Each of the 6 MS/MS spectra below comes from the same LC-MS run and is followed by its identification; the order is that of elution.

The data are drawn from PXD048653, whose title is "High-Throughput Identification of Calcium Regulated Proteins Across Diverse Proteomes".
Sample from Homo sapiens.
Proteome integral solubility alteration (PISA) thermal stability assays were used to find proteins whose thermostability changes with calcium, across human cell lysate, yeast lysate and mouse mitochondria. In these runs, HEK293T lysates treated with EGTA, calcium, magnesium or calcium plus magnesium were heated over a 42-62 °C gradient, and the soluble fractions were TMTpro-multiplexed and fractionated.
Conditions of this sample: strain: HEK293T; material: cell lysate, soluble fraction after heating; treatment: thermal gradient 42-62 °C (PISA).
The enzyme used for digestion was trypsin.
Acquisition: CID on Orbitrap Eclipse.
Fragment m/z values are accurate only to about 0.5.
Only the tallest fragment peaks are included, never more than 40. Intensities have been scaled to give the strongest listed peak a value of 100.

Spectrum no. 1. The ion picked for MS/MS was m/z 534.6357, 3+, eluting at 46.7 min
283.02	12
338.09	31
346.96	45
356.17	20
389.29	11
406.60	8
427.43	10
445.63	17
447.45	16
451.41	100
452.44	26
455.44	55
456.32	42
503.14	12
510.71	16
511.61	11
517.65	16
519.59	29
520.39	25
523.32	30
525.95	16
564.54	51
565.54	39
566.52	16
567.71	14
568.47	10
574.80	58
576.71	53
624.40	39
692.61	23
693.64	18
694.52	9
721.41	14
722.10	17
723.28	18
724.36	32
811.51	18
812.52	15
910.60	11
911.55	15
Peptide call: (ac)-ANQVNGNAVQLK(tmtpro) (99%)
Protein's organism: Homo sapiens
Ion assignments: 283.02 -> y2++; 346.96 -> y3++; 356.17 -> b3+; 406.60 -> b8++; 451.41 -> y1+; 452.44 -> y1+ M+1; 455.44 -> b4+; 517.65 -> y7++; 564.54 -> y2+; 574.80 -> y8++; 576.71 -> b11++; 692.61 -> y3+; 811.51 -> b8+; 910.60 -> b9+

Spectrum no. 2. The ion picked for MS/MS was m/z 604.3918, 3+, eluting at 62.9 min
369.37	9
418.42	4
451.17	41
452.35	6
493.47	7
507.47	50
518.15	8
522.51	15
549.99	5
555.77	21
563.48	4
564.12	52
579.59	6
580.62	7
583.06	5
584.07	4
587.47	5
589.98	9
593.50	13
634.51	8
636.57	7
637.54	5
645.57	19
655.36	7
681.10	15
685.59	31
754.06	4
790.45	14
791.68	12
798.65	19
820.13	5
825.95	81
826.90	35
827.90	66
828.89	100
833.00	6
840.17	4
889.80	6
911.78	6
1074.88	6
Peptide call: (tmtpro)-K(tmtpro)YIIYAK(tmtpro) (99%)
Protein's organism: Homo sapiens
Ion assignments: 369.37 -> b1++; 451.17 -> b2++; 507.47 -> b3++; 522.51 -> y2+; 564.12 -> b4++; 636.57 -> b5-H2O++; 645.57 -> b5++; 681.10 -> b6++; 685.59 -> y3+; 798.65 -> y4+; 911.78 -> y5+; 1074.88 -> y6+

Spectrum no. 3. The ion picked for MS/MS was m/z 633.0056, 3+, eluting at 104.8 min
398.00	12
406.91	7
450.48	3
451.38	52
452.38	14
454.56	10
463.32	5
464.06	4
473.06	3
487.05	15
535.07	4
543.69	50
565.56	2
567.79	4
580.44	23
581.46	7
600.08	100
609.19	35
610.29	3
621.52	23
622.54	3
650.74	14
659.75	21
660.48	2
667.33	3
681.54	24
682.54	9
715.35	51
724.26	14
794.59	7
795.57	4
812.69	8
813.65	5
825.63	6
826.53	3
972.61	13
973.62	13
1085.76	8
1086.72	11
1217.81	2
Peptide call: (tmtpro)-FSDNGFLMTEK(tmtpro) (99%)
Protein's organism: Homo sapiens
Ion assignments: 406.91 -> y4++; 451.38 -> y1+; 454.56 -> y5-H2O++; 463.32 -> y5++; 487.05 -> b6++; 543.69 -> b7++; 565.56 -> y7++; 580.44 -> y2+; 581.46 -> y2+ M+1; 600.08 -> b8-H2O++; 609.19 -> b8++; 659.75 -> b9++; 681.54 -> y3+; 682.54 -> y3+ M+1; 724.26 -> b10++; 794.59 -> y4-H2O+; 812.69 -> y4+; 813.65 -> y4+ M+1; 825.63 -> b5+; 826.53 -> b5+ M+1; 972.61 -> b6+; 1085.76 -> b7+

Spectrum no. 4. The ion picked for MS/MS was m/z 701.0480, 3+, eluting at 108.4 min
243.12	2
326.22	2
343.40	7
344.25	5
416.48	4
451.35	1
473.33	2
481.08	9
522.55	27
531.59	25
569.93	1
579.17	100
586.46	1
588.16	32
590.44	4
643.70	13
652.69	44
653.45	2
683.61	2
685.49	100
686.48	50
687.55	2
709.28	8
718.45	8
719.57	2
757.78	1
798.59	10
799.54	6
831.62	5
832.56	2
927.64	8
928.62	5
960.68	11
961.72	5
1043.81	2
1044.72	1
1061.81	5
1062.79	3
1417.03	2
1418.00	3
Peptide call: (tmtpro)-DAVQLETLELPPGC(cam)VR (99%)
Protein's organism: Homo sapiens
Ion assignments: 343.40 -> y6++; 481.08 -> b6++; 522.55 -> b7-H2O++; 531.59 -> b7++; 579.17 -> b8-H2O++; 588.16 -> b8++; 590.44 -> b3+; 643.70 -> b9-H2O++; 652.69 -> b9++; 685.49 -> y6+; 686.48 -> y6+ M+1; 709.28 -> b10++; 718.45 -> b4+; 719.57 -> b4+ M+1; 798.59 -> y7+; 799.54 -> y7+ M+1; 831.62 -> b5+; 927.64 -> y8+; 928.62 -> y8+ M+1; 960.68 -> b6+; 961.72 -> b6+ M+1; 1043.81 -> b7-H2O+; 1061.81 -> b7+; 1062.79 -> b7+ M+1; 1417.03 -> b10+

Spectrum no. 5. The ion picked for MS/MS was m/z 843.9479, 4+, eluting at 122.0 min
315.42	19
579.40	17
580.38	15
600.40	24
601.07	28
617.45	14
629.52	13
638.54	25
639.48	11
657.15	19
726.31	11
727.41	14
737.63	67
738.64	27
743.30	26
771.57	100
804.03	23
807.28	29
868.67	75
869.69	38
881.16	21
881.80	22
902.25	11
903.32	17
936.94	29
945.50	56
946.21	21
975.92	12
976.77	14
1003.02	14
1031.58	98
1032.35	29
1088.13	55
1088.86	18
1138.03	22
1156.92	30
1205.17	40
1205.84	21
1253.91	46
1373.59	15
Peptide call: (tmtpro)-YVAVMPPHIGDQPLTGAYTVTLDGRGPSR (90%)
Protein's organism: Homo sapiens
Ion assignments: 315.42 -> y6++; 600.40 -> b8++; 629.52 -> y6+; 638.54 -> b3+; 639.48 -> b3+ M+1; 657.15 -> b9++; 727.41 -> y7-NH3+; 737.63 -> b4+; 738.64 -> b4+ M+1; 743.30 -> b11++; 807.28 -> b12++; 868.67 -> b5+; 869.69 -> b5+ M+1; 881.16 -> y17++; 903.32 -> b14-H2O++

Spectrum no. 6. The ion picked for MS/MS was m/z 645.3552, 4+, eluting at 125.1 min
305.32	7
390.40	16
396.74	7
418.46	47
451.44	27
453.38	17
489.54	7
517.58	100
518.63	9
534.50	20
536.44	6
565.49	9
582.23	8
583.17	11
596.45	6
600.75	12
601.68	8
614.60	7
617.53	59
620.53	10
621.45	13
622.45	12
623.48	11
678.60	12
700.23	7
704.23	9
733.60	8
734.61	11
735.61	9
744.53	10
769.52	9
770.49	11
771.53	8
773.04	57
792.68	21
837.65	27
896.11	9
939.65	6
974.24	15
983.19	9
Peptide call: (tmtpro)-FLINLEGGDIREESSYK(tmtpro) (99%)
Protein's organism: Homo sapiens
Ion assignments: 451.44 -> y1+; 565.49 -> b2+; 614.60 -> y2+; 678.60 -> b3+; 744.53 -> y10++; 770.49 -> y4-H2O+; 773.04 -> y11++; 792.68 -> b4+; 837.65 -> y12++; 896.11 -> b13++; 939.65 -> b14++; 974.24 -> b15-H2O++; 983.19 -> b15++